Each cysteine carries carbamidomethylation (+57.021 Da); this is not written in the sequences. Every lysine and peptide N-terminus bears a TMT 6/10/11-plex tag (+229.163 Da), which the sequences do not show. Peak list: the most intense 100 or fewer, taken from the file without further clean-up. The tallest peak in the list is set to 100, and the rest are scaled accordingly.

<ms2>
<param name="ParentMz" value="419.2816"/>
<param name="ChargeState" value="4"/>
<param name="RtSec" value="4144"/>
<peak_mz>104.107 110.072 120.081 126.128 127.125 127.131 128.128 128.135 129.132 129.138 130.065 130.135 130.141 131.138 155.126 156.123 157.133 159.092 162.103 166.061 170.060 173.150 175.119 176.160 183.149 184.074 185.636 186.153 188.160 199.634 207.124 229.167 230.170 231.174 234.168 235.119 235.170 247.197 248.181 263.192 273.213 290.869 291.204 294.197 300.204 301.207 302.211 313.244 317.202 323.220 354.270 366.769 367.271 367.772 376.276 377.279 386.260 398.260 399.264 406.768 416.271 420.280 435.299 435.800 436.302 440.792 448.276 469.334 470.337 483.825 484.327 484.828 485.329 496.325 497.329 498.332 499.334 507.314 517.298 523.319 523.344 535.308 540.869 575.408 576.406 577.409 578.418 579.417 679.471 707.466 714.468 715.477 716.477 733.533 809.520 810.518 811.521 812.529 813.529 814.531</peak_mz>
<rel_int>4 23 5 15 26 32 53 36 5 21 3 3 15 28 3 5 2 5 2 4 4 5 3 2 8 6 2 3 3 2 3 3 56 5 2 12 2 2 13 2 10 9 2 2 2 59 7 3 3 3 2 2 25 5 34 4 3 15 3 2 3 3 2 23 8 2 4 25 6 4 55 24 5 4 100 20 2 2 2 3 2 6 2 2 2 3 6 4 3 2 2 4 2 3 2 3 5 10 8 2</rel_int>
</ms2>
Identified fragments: 376.276 y1+, 733.533 y2+, 367.271 y2++, 435.800 y3++, 290.869 y3+++, 484.327 y4++, 323.220 y4+++, 540.869 y5++, 301.207 b1+, 398.260 b2+, 497.329 b3+, 707.466 b5+, 273.213 a1+, 469.334 a3+, 679.471 a5+, 207.124 internal PH-CO, 235.119 internal PH, 110.072 Imm-H, 230.170 whole tag, 126.128 reporter, 127.125 reporter, 127.131 reporter, 128.128 reporter, 128.135 reporter, 129.132 reporter, 129.138 reporter, 130.135 reporter, 130.141 reporter, 131.138 reporter, 231.174 whole tag isotope, 291.204 y3+++ isotope, 302.211 b1+ isotope, 367.772 y2++ isotope, 377.279 y1+ isotope, 399.264 b2+ isotope, 436.302 y3++ isotope, 470.337 a3+ isotope, 484.828 y4++ isotope, 485.329 y4++ 2nd isotope, 498.332 b3+ isotope, 499.334 b3+ 2nd isotope
Top candidate: APVPLPHKK (confidence 99%)
Calculated mass: 1673.0961 Da
Bonds covered: 8 of 8
Protein: 60S ribosomal protein L32 (EMIHUDRAFT_351999, R1F8R6)
Taxon: Emiliania huxleyi
Observed mass: 1673.097 Da
Order taken from the database: none

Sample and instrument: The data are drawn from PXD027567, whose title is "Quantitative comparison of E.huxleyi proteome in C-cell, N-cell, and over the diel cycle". Sample: Emiliania huxleyi. Enzyme: trypsin. MS/MS on Q Exactive HF, fragmentation by HCD.